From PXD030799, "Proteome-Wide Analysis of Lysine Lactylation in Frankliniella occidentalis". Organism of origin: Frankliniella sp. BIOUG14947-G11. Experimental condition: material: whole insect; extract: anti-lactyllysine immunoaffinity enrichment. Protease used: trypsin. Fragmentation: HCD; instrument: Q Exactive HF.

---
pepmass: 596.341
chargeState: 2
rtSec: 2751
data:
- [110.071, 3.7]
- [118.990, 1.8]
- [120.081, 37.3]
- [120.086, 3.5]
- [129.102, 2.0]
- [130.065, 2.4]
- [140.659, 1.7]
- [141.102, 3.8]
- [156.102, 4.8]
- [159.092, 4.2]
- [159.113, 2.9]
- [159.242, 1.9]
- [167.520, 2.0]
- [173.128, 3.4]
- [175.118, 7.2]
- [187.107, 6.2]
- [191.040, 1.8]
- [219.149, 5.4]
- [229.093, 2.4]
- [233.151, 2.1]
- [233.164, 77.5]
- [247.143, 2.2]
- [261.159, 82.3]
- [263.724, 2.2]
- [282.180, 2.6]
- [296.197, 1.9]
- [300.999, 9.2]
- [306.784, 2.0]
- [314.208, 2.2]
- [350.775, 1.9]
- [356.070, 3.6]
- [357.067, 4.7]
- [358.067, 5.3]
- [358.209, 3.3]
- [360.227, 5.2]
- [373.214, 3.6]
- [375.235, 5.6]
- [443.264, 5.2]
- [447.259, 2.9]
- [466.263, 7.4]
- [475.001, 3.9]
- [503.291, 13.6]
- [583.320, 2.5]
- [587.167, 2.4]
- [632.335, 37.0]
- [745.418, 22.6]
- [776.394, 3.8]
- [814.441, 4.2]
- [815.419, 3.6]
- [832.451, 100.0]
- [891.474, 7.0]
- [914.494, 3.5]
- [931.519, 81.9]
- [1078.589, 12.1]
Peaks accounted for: 175.12: y1; 375.24: y2; 503.29: y3; 632.34: y4; 745.42: y5; 373.21: y5++; 832.45: y6; 931.52: y7; 466.26: y7++; 1078.59: y8; 261.16: b2; 360.23: b3; 447.26: b4; 358.21: y2-NH3; 814.44: y6-H2O; 815.42: y6-NH3; 914.49: y7-NH3; 233.16: a2; 159.11: int(VS-CO); 187.11: int(VS); 219.15: int(FV-CO); 247.14: int(FV); 120.08: imm. F
Top hit: LFVSLEQK[Lactyl]R (0.90)
Modified residues: lactylation on K8
Molecular formula: C54H90N14O16
Theoretical neutral mass: 1190.6659 Da
Bond coverage: 8 of 8
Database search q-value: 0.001
Precursor neutral mass: 1190.667 Da
Termini: one end was not made by the enzyme